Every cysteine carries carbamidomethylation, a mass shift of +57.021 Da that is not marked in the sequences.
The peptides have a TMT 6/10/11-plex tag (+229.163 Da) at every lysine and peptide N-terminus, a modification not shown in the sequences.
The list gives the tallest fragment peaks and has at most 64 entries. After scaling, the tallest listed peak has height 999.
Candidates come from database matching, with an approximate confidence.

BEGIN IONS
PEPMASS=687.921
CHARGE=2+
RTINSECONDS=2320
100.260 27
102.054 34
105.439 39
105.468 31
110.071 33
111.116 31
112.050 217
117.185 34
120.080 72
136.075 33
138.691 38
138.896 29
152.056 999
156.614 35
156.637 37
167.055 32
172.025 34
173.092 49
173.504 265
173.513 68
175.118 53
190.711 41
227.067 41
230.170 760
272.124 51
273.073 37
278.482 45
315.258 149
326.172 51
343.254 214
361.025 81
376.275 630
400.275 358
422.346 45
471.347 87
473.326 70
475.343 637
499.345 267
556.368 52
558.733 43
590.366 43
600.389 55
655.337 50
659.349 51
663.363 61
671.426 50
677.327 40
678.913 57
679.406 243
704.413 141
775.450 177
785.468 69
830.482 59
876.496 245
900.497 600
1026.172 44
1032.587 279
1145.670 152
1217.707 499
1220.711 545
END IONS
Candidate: LGVTANDVK
Confidence in the match: very high, 99%
Intensity explained: 55% | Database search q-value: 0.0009 | Neutral mass: 1373.827 Da | Residues the ladder does not order: none
Ion assignments: y1 (376.275), y2 (475.343), y3 (590.366), y4 (704.413), y5 (775.450), y6 (876.496), y8 (1032.587), b1 (343.254), b2 (400.275), b3 (499.345), b4 (600.389), b5 (671.426), b6 (785.468), b7 (900.497), a1 (315.258), a3 (471.347), precursor-H2O++ (678.913), precursor-NH3++ (679.406), internal TA (173.092), intact tag (230.170)

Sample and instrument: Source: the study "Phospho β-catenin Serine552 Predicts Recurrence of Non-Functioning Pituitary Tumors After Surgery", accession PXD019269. Organism: Homo sapiens. SDS lysis of frozen tumour tissue, pooling per subgroup, trypsin digestion, TMT 4-plex labelling, basic pH RP fractionation into 12 fractions, TiO2 phosphopeptide enrichment; nanoLC-MS/MS on Orbitrap Fusion/Velos, HCD, data-dependent. Sample conditions: material: pituitary tumour tissue; clinical group: non-functioning pituitary tumour; extract: TiO2 phosphopeptide enrichment; tmt channels: non-invasive/non-recurrent (126), invasive (127, 129), recurrent (130); fraction: bRPLC fraction 3. Protein cleavage by trypsin. The peptide ions were fragmented by HCD.